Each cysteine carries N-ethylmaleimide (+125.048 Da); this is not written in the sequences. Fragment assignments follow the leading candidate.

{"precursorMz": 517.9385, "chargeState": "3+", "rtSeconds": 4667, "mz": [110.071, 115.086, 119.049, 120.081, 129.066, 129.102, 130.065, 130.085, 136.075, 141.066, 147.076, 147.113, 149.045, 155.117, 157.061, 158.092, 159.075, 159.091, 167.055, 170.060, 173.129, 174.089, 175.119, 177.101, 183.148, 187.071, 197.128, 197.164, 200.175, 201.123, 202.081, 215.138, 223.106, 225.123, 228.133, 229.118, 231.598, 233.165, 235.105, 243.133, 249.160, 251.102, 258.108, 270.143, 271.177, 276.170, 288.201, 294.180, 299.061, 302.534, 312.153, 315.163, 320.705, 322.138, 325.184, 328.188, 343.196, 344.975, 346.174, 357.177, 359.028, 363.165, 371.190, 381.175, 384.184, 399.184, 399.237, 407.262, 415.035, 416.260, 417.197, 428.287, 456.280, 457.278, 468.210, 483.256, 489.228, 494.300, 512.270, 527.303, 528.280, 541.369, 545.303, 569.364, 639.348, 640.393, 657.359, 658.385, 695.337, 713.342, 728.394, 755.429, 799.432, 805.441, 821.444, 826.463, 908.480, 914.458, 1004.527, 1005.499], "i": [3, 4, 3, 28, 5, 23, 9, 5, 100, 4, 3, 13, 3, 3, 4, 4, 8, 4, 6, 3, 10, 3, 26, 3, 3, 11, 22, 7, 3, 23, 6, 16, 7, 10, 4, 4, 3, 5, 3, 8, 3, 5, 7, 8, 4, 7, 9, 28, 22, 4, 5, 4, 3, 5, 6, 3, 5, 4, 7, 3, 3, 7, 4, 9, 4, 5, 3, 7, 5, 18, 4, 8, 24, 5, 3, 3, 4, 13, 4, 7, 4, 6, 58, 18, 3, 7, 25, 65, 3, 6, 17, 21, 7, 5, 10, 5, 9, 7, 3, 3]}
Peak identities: 175.119 y1; 288.201 y2; 416.260 y3; 545.303 y4; 658.385 y5; 821.444 y6; 908.480 y7; 243.133 b2; 417.197 b4; 158.092 y1-NH3; 271.177 y2-NH3; 399.237 y3-NH3; 528.280 y4-NH3; 1005.499 y8-NH3; 225.123 b2-H2O; 312.153 b3-H2O; 399.184 b4-H2O; 713.342 b7-H2O; 215.138 a2; 315.163 int. SLN; 371.190 int. LEQ; 136.075 immonium Y
Candidate: ELSSLNSYLEQLR [0.99]
Modified residues: none | Formula: C67H110N18O24 | Calculated monoisotopic mass: 1550.7940 Da | Intensity explained: 38% | Backbone bonds with an ion: 9 of 12 | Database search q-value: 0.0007 | Protein: Tripartite motif-containing protein 72 (Trim72, A0JPQ4) | Order not fixed by the main ion series: E1-L2, L5-N6
Probably co-isolated: KVDIIADAAYSIFK (3+, m/z 518.62): 147.113 y1; 294.180 y2; 343.196 b3; 407.262 y3; 456.280 b4; 569.364 b5; 657.359 y5; 728.394 y6; 755.429 b7; 799.432 y7; 826.463 b8; 914.458 y8

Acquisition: Source species: Rattus norvegicus. Recorded for this sample: material: cardiac mitochondria; treatment: ex vivo ischemia-reperfusion; medium: hyperglycemic Krebs-Henseleit buffer. Cleavage enzyme: trypsin. The spectra were recorded on Q Exactive HF.